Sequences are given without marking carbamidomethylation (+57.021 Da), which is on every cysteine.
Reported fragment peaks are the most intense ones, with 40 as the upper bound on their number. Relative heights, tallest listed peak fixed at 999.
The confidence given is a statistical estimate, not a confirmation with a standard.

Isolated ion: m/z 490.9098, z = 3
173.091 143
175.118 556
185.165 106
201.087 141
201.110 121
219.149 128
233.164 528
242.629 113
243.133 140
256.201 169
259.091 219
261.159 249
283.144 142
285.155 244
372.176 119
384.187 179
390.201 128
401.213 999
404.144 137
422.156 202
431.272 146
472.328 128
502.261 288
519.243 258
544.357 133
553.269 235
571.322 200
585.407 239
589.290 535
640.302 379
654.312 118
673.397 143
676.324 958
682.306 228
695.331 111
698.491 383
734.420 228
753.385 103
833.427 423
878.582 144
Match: FLEEYLSSTPQ(deam)R (very strong)
Modified residues: deamidation on Q11 | Chemical formula: C66H99N15O23 | Calculated monoisotopic mass: 1469.7038 Da | Bonds covered: 9 of 11 | Protein match: Dolichyl-diphosphooligosaccharide--protein glycosyltransferase subunit DAD1 (DAD1, P61803) | Protein positions: 12-23 | Precursor neutral mass: 1469.708 Da | Residues the ladder does not order: F1-L2, P10-Q11
Peak identities:
m/z 175.118: y1
m/z 201.110: y3²⁺
m/z 233.164: a2
m/z 242.629: y4-H2O²⁺
m/z 243.133: internal-LE
m/z 259.091: internal-EE
m/z 261.159: b2
m/z 372.176: internal-LEE
m/z 384.187: y3-NH3
m/z 390.201: b3
m/z 401.213: y3
m/z 404.144: internal-EEY-H2O
m/z 422.156: internal-EEY
m/z 502.261: y4
m/z 519.243: b4
m/z 589.290: y5
m/z 654.312: a5
m/z 676.324: y6
m/z 682.306: b5

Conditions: The sample under study is from Homo sapiens. Experimental condition: run type: fraction series; strain: Jurkat; material: cell lysate; extract: ubiquitinated peptides (COFRADIC enrichment); method: Q Exactive. The protein sample was treated with trypsin for digestion. Dissociation method: HCD.